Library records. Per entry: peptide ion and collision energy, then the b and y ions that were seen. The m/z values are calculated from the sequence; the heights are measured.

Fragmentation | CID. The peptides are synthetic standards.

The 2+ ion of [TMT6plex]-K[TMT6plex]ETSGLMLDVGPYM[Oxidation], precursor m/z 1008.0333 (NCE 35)
329.12: I = 32 y2
426.17: I = 138 y3
483.19: I = 287 y4
582.26: I = 128 y5
587.43: I = 32 b1
603.35: I = 74 b7^2+
659.89: I = 74 b8^2+
697.29: I = 53 y6
716.47: I = 128 b2
717.41: I = 999 b9^2+
766.94: I = 478 b10^2+
795.45: I = 361 b11^2+
810.37: I = 32 y7
817.52: I = 21 b3
843.98: I = 74 b12^2+
904.55: I = 42 b4
925.51: I = 574 b13^2+
941.41: I = 21 y8
961.57: I = 42 b5
1074.66: I = 117 b6
1205.70: I = 159 b7
1318.78: I = 244 b8
1433.81: I = 436 b9
1532.88: I = 478 b10
1589.90: I = 213 b11

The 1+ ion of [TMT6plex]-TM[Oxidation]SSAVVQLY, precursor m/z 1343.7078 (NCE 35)
478.25: I = 20 b2
565.29: I = 30 b3
652.32: I = 80 b4
723.35: I = 250 b5
822.42: I = 559 b6
921.49: I = 669 b7
1049.55: I = 819 b8
1162.63: I = 999 b9

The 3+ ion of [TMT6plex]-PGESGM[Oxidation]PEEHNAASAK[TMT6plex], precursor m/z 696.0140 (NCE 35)
376.28: I = 278 y1
447.31: I = 333 y2
464.26: I = 278 y7^2+
513.29: I = 166 b3
528.79: I = 166 y8^2+
534.34: I = 888 y3
600.32: I = 55 b4
605.38: I = 999 y4
641.83: I = 278 y10^2+
648.79: I = 555 b10^2+
657.34: I = 111 b5
676.42: I = 943 y5
705.81: I = 500 b11^2+
741.33: I = 943 b12^2+
776.85: I = 611 b13^2+
787.38: I = 111 y13^2+
790.46: I = 721 y6
804.38: I = 444 b6
820.36: I = 111 b14^2+
927.52: I = 111 y7
1030.47: I = 166 b8
1159.51: I = 222 b9

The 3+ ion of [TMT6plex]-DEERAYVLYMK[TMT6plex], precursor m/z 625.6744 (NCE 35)
345.20: I = 250 b1
376.28: I = 350 y1
380.20: I = 180 b4^2+
415.71: I = 40 b5^2+
474.24: I = 420 b2
497.25: I = 200 b6^2+
507.32: I = 400 y2
523.30: I = 20 y6^2+
546.78: I = 260 b7^2+
558.82: I = 10 y7^2+
603.28: I = 500 b3
636.87: I = 210 y8^2+
670.38: I = 539 y3
684.85: I = 310 b9^2+
701.39: I = 999 y9^2+
750.37: I = 240 b10^2+
759.38: I = 220 b4
765.91: I = 529 y10^2+
783.46: I = 420 y4
830.42: I = 20 b5
882.53: I = 110 y5
993.48: I = 20 b6
1045.60: I = 50 y6
1092.55: I = 110 b7
1116.63: I = 80 y7
1205.64: I = 40 b8
1368.70: I = 20 b9
1499.74: I = 20 b10

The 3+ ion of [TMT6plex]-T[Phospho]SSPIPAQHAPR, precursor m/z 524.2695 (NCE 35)
175.12: I = 10 y1
240.64: I = 20 y4^2+
272.17: I = 50 y2
304.67: I = 10 y5^2+
340.19: I = 20 y6^2+
343.21: I = 90 y3
388.71: I = 999 y7^2+
411.18: I = 20 b1
480.27: I = 160 y4
493.78: I = 40 y9^2+
498.22: I = 110 b2
537.30: I = 10 y10^2+
580.81: I = 20 y11^2+
585.25: I = 240 b3
608.33: I = 90 y5
614.80: I = 40 b9^2+
650.32: I = 60 b10^2+
679.36: I = 70 y6
682.30: I = 10 b4
698.84: I = 20 b11^2+
776.42: I = 500 y7
795.39: I = 400 b5
963.47: I = 10 b7
1091.53: I = 10 b8

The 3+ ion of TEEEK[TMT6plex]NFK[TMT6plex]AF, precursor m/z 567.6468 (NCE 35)
166.09: I = 49 y1
231.10: I = 171 b2
237.12: I = 122 y2
360.14: I = 98 b3
371.23: I = 24 y4^2+
423.72: I = 292 b5^2+
428.25: I = 73 y5^2+
480.75: I = 390 b6^2+
489.18: I = 512 b4
554.28: I = 634 b7^2+
594.38: I = 999 y3
606.88: I = 366 y6^2+
671.40: I = 171 y7^2+
732.91: I = 609 b8^2+
735.92: I = 829 y8^2+
741.45: I = 244 y4
768.43: I = 219 b9^2+
846.44: I = 73 b5
855.49: I = 292 y5

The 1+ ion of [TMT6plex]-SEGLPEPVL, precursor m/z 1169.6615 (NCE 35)
446.24: I = 150 b2
503.27: I = 300 b3
554.32: I = 60 y5
616.35: I = 979 b4
667.40: I = 10 y6
713.40: I = 60 b5
842.45: I = 999 b6
853.47: I = 20 y8
939.50: I = 60 b7
1038.57: I = 639 b8

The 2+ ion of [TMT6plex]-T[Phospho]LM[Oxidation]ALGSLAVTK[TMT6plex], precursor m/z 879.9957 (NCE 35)
376.28: I = 60 y1
411.18: I = 50 b1
477.32: I = 80 y2
524.27: I = 20 b2
576.39: I = 40 y3
647.43: I = 60 y4
671.30: I = 40 b3
742.34: I = 40 b4
760.51: I = 50 y5
847.55: I = 999 y6
855.42: I = 90 b5
904.57: I = 140 y7
912.45: I = 20 b6
999.48: I = 10 b7
1017.65: I = 80 y8
1088.69: I = 70 y9
1183.60: I = 30 b9
1235.72: I = 40 y10
1282.67: I = 30 b10
1348.81: I = 60 y11